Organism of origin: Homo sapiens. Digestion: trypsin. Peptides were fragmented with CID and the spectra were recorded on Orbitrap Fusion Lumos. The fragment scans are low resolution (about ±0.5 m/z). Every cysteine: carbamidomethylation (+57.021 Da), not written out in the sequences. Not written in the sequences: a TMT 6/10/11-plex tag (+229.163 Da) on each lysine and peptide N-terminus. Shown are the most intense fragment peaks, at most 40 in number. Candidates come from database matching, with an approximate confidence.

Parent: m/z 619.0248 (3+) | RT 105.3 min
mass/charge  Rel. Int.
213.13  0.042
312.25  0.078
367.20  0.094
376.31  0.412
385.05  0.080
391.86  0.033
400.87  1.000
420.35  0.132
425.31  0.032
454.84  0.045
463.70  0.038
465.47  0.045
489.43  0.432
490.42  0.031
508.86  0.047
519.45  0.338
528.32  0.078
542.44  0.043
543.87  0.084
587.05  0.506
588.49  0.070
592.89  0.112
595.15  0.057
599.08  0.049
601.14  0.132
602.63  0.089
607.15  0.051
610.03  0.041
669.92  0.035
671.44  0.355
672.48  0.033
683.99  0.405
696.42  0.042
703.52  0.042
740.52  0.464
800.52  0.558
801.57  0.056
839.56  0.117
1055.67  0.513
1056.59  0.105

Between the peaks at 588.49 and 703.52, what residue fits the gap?
The separation is 115.03, consistent with aspartate (D) at residue mass 115.03.

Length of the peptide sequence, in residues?
Number of residues: 13.

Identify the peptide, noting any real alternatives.
* QLAEPASEPDVLK (0.99)

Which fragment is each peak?
- 376.31: y1
- 385.05: b5++
- 400.87: y5++
- 420.35: b6++
- 454.84: b7-H2O++
- 465.47: y6++
- 489.43: y2
- 490.42: y2 13C
- 508.86: y7++
- 519.45: b8-H2O++
- 528.32: b8++
- 542.44: b3
- 588.49: y3
- 592.89: y9++
- 671.44: b4
- 672.48: b4 13C
- 683.99: b11++
- 703.52: y4
- 740.52: b12++
- 800.52: y5
- 801.57: y5 13C
- 839.56: b6
- 1055.67: b8
- 1056.59: b8 13C

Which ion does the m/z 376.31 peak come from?
m/z 376.31 represents y1, namely the last residue (K), charge 1+.

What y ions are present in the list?
y1, y2, y3, y4, y5, y6, y7 and y9.

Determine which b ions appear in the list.
b3, b4, b5, b6, b8, b11 and b12.